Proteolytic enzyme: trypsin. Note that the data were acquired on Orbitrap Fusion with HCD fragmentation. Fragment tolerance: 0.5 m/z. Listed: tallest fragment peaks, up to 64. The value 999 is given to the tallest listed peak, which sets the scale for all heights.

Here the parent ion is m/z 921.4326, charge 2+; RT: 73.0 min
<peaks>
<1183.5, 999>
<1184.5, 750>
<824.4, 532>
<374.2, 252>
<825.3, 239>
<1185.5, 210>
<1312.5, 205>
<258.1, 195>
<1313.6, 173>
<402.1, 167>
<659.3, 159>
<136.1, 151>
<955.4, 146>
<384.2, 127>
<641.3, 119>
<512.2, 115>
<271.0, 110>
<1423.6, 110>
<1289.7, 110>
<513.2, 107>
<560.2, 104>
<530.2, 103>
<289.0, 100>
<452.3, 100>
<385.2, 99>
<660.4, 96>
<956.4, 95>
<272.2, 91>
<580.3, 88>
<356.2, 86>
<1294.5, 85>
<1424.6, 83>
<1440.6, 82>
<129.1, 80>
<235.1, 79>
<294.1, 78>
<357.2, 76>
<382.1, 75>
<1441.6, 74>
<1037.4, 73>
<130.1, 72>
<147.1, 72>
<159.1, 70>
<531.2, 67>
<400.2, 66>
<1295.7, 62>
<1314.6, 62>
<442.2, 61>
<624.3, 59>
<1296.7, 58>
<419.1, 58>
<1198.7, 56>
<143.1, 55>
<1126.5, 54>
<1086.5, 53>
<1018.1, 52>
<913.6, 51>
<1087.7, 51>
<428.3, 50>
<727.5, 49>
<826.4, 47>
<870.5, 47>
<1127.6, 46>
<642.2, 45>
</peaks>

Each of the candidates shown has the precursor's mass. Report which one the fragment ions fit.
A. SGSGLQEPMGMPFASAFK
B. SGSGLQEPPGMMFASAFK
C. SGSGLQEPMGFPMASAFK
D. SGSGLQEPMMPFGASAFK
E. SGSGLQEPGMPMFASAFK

D.

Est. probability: 0.99
Peak assignments: 129.1 = y1-H2O, 147.1 = y1, 271.0 = b4-H2O, 289.0 = b4, 294.1 = y2, 374.2 = a5, 384.2 = b5-H2O, 402.1 = b5, 452.3 = y4, 512.2 = b6-H2O, 530.2 = b6, 580.3 = y6, 641.3 = b7-H2O, 659.3 = b7, 727.5 = y7, 824.4 = y8, 825.3 = y8 M+1, 955.4 = y9, 956.4 = y9 M+1, 1086.5 = y10, 1183.5 = y11, 1184.5 = y11 M+1, 1294.5 = y12-H2O, 1295.7 = y12-H2O M+1, 1312.5 = y12, 1313.6 = y12 M+1, 1423.6 = y13-NH3, 1424.6 = y13-NH3 M+1, 1440.6 = y13, 1441.6 = y13 M+1